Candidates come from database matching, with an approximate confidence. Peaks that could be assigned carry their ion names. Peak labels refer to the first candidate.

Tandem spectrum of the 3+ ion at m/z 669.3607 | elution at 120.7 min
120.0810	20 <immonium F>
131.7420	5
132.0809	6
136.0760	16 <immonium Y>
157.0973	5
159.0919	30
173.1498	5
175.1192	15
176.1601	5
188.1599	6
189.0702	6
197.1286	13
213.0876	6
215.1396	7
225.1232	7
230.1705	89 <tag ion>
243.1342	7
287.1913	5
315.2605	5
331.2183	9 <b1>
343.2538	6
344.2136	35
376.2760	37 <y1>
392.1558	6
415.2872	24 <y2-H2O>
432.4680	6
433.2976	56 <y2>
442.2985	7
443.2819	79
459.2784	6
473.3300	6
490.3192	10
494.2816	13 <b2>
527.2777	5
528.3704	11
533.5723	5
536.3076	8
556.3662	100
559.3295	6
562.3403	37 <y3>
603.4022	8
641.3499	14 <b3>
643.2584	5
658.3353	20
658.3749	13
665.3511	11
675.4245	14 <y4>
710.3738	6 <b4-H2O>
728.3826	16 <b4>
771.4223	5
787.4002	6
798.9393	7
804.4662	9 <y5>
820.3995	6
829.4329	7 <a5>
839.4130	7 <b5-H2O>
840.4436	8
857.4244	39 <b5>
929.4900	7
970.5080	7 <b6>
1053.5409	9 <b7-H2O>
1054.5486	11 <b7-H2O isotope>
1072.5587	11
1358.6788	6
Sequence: (tmt)-TYFSELTMELEGK(tmt)
Confidence: 0.99
Modifications: a TMT 6/10/11-plex tag on the N-terminus and a TMT 6/10/11-plex tag on K13
Molecular formula: C85[13C]8H146N16[15N]2O28S
Monoisotopic mass: 2005.0484 Da
Matched intensity: 45%
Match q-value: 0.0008
Protein match: Microtubule-actin cross-linking factor 1, isoforms 1/2/3/4 (Macf1, Q9QXZ0)
Taxon: Mus musculus
Measured neutral mass: 2005.060 Da

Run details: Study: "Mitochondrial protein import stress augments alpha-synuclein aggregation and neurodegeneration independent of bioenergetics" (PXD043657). The sample was prepared from Mus musculus. Triton X-100 insoluble spinal cord fraction, EasyPep trypsin/Lys-C digestion, TMT labelling, pooled, high-pH reversed-phase fractionation into 8 fractions, 135 min nanoLC gradient, Orbitrap Fusion Lumos, MS2 at 50k resolution. Sample conditions: material: spinal cord, Triton X-100 insoluble fraction; extract: 0.5% Triton X-100 insoluble fraction. Proteins were digested with trypsin. Instrument: Orbitrap Fusion Lumos.